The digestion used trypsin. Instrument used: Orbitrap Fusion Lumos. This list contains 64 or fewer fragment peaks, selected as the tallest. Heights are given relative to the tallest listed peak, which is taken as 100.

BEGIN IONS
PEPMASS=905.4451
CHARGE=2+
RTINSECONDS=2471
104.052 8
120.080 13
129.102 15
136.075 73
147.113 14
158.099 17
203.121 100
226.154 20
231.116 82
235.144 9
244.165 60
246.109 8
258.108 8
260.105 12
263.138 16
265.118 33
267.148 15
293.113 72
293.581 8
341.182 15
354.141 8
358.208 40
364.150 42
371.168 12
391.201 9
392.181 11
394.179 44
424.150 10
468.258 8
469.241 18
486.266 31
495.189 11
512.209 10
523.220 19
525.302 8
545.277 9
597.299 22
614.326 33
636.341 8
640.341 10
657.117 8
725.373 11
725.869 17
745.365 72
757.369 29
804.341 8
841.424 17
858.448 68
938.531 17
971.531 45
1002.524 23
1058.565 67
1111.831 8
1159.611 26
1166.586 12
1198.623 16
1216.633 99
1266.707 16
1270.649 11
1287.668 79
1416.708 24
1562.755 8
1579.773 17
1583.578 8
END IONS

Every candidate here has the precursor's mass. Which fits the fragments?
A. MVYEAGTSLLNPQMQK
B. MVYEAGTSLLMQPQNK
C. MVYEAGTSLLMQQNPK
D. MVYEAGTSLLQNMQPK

Candidate C, MVYEAGTSLLMQQNPK.

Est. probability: 99%
Explained peaks: 147.113 = y1 +K | 244.165 = y2 +P | 358.208 = y3 +N | 486.266 = y4 +Q | 614.326 = y5 +Q | 745.365 = y6 +M | 858.448 = y7 +L | 971.531 = y8 +L | 1058.565 = y9 +S | 1159.611 = y10 +T | 1216.633 = y11 +G | 1287.668 = y12 +A | 1416.708 = y13 +E | 1579.773 = y14 +Y | 231.116 = b2 +MV | 394.179 = b3 +Y | 523.220 = b4 +E | 129.102 = y1-H2O | 226.154 = y2-H2O | 341.182 = y3-NH3 | 468.258 = y4-H2O | 469.241 = y4-NH3 | 597.299 = y5-NH3 | 841.424 = y7-NH3 | 1198.623 = y11-H2O | 1270.649 = y12-NH3 | 1562.755 = y14-NH3 | 203.121 = a2 | 235.144 = VY-CO internal | 246.109 = GTS internal | 258.108 = EAG internal | 260.105 = MQ internal | 263.138 = VY internal | 265.118 = YE-CO internal | 293.113 = YE internal | 364.150 = YEA internal | 371.168 = QQN internal | 392.181 = VYE internal | 104.052 = imm M | 136.075 = imm Y